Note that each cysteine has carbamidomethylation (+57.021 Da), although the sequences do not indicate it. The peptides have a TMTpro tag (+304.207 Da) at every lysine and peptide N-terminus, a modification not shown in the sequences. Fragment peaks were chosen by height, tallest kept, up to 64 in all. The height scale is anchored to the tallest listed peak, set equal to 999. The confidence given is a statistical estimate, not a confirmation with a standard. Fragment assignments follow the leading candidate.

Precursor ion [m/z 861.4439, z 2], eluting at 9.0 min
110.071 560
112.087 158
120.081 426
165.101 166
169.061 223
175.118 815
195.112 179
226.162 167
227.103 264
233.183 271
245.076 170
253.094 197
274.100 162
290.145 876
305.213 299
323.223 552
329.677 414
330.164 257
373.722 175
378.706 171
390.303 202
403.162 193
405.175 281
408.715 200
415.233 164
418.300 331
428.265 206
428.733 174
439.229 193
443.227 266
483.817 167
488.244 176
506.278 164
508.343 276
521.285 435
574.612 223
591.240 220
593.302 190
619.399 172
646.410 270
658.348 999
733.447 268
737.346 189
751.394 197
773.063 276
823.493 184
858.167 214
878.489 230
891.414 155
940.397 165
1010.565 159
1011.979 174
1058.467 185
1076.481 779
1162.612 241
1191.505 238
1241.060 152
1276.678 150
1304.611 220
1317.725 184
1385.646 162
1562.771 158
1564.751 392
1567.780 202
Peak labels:
112.087  imm R-NH3
175.118  y1
290.145  y2
305.213  tag ion
390.303  a1
405.175  y3
418.300  b1
591.240  y5
646.410  b3
733.447  b4
1058.467  y10-H2O
1076.481  y10
1191.505  y11
1304.611  y12
1317.725  b10
Assignment: ILDSVGIEADDDR [very high, 99%]
Mods: only the fixed ones
Molecular formula: C66[13C]7H121N17[15N]2O28
Error: -4.2 ppm
Share of listed intensity explained: 31%
Bonds covered: 8 of 12
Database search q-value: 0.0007
From protein: Large ribosomal subunit protein P2 (RPLP2, P05387)
Residues: 26-38
Taxon: Homo sapiens
Precursor neutral mass: 1720.873 Da
Residues the ladder does not order: V5-E8, A9-D10

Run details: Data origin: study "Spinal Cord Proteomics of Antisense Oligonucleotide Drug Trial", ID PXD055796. The origin of the sample is Homo sapiens. The peptides result from digestion with trypsin. Spectra from Orbitrap Astral, fragmentation method HCD.